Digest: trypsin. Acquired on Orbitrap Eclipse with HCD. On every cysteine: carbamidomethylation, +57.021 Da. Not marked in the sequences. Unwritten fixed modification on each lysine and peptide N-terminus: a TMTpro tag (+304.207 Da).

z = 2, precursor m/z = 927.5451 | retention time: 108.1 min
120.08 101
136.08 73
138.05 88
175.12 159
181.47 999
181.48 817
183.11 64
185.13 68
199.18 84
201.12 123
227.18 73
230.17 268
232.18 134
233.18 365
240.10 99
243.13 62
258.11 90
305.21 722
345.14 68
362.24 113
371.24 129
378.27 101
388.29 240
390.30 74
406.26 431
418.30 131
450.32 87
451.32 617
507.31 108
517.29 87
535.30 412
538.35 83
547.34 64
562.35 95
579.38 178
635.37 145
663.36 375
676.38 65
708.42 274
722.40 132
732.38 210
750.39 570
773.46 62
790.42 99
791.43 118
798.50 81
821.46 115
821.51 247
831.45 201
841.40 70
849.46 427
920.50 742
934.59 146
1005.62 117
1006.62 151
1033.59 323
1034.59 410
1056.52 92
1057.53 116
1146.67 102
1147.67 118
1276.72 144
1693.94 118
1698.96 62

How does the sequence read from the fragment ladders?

The neutral mass of the precursor (m/z 927.5451, 2+) is 1853.076 Da.

The y series goes from the C-terminus, and its starting value is water plus a proton (19.018):
y1 451.32: +432.30 = K(+304.21)
y2 579.38: +128.06 = Q
y3 708.42: +129.04 = E
y4 821.51: +113.09 = L/I
y5 934.59: +113.08 = L/I
y6 1005.62: +71.03 = A
MH+ - last y ion: 848.46 = residues left unassigned

b series, N-terminal residue first, counted from a proton (1.007):
b1 406.26: +405.25 = T with the terminal +304.21
b2 535.30: +129.04 = E
b3 663.36: +128.06 = Q
b4 750.39: +87.03 = S
b5 849.46: +99.07 = V
b6 920.50: +71.04 = A
b7 1033.59: +113.09 = L/I
b8 1146.67: +113.08 = L/I
Between the last b ion and the whole peptide (MH+ - H2O): 689.40 = residues left unassigned

The peptide matched here is TEQSVALLEQK; its mass is calculated as 1853.076 Da. Caveat: nothing in these steps tells L from I.

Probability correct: 0.99
Fragment assignments: y1 at 451.32, y2 at 579.38, y3 at 708.42, y4 at 821.51, y5 at 934.59, y6 at 1005.62, b1 at 406.26, b2 at 535.30, b3 at 663.36, b4 at 750.39, b5 at 849.46, b6 at 920.50, b7 at 1033.59, b8 at 1146.67, y2-NH3 at 562.35, b2-H2O at 517.29, b4-H2O at 732.38, b5-H2O at 831.45, a1 at 378.27, a2 at 507.31, a3 at 635.37, a4 at 722.40, int(AL) at 185.13, int(LL-CO) at 199.18, int(LL) at 227.18, int(EQ-H2O) at 240.10, int(LE) at 243.13, int(EQ) at 258.11, int(EQS) at 345.14, intact tag at 305.21, b7 M+1 at 1034.59, b8 M+1 at 1147.67